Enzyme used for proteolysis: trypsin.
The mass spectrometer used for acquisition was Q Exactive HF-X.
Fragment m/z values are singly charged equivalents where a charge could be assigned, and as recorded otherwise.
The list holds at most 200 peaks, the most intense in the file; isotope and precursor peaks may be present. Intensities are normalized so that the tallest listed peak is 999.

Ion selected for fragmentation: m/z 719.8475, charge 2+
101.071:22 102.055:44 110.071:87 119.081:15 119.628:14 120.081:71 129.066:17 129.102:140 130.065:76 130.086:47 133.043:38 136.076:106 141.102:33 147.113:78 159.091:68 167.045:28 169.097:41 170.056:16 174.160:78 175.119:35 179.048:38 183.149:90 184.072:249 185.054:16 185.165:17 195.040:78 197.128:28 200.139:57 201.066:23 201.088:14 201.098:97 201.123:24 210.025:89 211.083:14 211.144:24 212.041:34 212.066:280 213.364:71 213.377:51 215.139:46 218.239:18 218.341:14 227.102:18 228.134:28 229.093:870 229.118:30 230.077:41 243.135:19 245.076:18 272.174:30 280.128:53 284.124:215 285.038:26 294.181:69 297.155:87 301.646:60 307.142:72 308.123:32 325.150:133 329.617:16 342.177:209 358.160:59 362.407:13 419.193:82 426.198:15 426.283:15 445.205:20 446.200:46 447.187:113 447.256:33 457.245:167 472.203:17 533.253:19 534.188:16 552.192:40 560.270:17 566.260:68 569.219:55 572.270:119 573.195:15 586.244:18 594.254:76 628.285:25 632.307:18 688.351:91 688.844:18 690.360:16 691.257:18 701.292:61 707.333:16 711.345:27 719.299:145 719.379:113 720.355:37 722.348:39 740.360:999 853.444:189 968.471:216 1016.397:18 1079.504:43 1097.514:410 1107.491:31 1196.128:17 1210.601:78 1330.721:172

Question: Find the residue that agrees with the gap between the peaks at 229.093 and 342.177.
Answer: The spacing comes out at 113.084. That corresponds to leucine or isoleucine (L/I), residue mass 113.084.

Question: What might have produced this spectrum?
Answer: NNIEDIPADYFK
ID confidence: 0.99
Runners-up: none in contention

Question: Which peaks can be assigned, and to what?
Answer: 147.113 (y1); 294.181 (y2); 457.245 (y3); 572.270 (y4); 740.360 (y6); 853.444 (y7); 968.471 (y8); 1097.514 (y9); 1210.601 (y10); 229.093 (b2); 342.177 (b3); 586.244 (b5); 129.102 (y1-18); 130.086 (y1-17); 722.348 (y6-18); 1079.504 (y9-18); 211.083 (b2-18); 212.066 (b2-17); 325.150 (b3-17); 569.219 (b5-17); 201.098 (a2); 141.102 (int(PA-28)); 169.097 (int(PA)); 183.149 (int(IP-28)); 200.139 (int(NI-28)); 201.123 (int(DI-28)); 211.144 (int(IP)); 215.139 (int(IE-28)); 228.134 (int(NI)); 229.118 (int(DI)); 243.135 (int(IE)); 245.076 (int(ED)); 284.124 (int(PAD)); 358.160 (int(IED)); 447.187 (int(PADY)); 472.203 (int(NIED)); 594.254 (int(PADYF)); 102.055 (imm(E)); 120.081 (imm(F)); 136.076 (imm(Y))

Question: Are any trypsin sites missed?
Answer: The peptide contains none.